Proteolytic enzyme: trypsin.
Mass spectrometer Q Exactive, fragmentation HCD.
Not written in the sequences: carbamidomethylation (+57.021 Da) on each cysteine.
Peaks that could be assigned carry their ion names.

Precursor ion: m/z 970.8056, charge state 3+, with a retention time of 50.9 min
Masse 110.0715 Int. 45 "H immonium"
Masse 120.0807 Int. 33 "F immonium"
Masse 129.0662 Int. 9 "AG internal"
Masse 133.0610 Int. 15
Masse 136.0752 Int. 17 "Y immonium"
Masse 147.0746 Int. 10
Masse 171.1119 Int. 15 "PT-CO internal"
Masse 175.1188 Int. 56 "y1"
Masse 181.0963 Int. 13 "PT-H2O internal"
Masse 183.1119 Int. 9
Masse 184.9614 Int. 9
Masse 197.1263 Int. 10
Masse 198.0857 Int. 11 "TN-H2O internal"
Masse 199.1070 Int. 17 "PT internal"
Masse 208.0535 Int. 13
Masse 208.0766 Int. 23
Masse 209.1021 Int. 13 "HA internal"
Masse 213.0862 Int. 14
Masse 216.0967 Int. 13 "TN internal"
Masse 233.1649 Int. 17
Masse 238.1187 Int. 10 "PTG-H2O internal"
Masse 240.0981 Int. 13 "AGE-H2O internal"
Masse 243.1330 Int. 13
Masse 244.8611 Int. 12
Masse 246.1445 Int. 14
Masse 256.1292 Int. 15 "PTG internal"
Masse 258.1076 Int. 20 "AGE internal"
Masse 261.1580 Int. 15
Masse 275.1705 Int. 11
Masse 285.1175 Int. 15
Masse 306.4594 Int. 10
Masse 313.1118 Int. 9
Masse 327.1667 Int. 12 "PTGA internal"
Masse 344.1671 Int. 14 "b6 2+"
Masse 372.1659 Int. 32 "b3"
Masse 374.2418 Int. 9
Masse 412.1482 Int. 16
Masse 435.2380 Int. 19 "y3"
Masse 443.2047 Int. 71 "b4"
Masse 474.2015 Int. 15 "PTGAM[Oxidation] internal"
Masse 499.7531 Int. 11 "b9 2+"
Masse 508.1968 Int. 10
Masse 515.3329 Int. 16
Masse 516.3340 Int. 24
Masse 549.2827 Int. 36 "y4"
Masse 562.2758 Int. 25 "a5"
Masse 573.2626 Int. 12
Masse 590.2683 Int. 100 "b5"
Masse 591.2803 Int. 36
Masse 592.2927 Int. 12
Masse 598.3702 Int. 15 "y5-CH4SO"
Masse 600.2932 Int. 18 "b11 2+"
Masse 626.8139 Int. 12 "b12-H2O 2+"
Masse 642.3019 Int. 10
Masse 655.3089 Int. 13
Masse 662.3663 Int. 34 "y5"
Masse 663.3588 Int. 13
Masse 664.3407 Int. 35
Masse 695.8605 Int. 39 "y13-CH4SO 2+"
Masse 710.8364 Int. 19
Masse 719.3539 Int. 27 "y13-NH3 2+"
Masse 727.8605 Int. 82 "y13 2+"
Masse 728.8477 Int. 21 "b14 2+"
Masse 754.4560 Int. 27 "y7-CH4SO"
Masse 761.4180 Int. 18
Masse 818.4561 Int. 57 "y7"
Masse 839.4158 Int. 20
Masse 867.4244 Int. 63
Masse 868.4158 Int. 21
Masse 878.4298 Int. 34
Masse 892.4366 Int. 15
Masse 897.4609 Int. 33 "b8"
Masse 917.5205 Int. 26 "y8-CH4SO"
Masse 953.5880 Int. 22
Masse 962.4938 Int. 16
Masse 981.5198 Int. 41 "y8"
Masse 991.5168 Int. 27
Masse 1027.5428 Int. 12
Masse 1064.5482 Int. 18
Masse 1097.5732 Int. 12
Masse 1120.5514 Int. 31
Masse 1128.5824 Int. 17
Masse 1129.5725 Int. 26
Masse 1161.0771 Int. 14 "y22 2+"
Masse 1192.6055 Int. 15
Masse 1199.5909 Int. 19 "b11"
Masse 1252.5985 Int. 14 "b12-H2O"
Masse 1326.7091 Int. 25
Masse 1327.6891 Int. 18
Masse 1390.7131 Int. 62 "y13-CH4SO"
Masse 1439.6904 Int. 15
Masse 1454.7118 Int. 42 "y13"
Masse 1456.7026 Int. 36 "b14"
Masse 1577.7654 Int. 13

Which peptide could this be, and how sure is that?
AYHAFPPLTNSAGEPTGAM[Oxidation]YGVLNM[Oxidation]LR [0.99]

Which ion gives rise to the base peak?
Assignment for m/z 590.2683: b5, i.e. the first 5 residues (AYHAF), charge 1+.

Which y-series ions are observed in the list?
y1, y3, y4, y5, y7, y8, y13 and y22.